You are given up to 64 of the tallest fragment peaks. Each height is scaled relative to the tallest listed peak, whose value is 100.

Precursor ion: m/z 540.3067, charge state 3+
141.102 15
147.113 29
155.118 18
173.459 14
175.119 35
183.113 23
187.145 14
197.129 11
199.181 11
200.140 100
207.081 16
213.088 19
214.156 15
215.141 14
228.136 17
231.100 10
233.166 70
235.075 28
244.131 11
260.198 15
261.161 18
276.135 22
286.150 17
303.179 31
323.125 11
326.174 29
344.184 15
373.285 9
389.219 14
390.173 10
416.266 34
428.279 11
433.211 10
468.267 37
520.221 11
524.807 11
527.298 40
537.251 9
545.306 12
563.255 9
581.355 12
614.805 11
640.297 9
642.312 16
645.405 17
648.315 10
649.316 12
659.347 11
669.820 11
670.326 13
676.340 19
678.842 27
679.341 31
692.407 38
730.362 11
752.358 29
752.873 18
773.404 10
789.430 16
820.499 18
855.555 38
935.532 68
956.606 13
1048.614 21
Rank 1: NIETLIN[+0.9840]KGFDIIK - near certain
Elemental formula: C74H123N17O23
Calculated mass: 1617.8978 Da
Precursor error: +0.3 ppm
Intensity explained: 34%
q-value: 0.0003
Protein's organism: Fusobacterium nucleatum
Precursor neutral mass: 1617.898 Da
Labelled peaks: 147.113 is y1, 187.145 is y3++, 200.140 is a2, 228.136 is b2, 260.198 is y2, 326.174 is internal IET-H2O, 344.184 is internal IET, 373.285 is y3, 433.211 is internal GFDI, 468.267 is y8++, 524.807 is y9++, 581.355 is y10++, 614.805 is b11-H2O++, 692.407 is y6, 820.499 is y7, 935.532 is y8, 1048.614 is y9

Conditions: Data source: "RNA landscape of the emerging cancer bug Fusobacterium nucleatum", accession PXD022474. The sample was prepared from Fusobacterium nucleatum subsp. nucleatum ATCC 23726. Recorded for this sample: strain: ATCC 23726. enzyme=trypsin. Note that the data were acquired on Orbitrap Fusion with HCD fragmentation.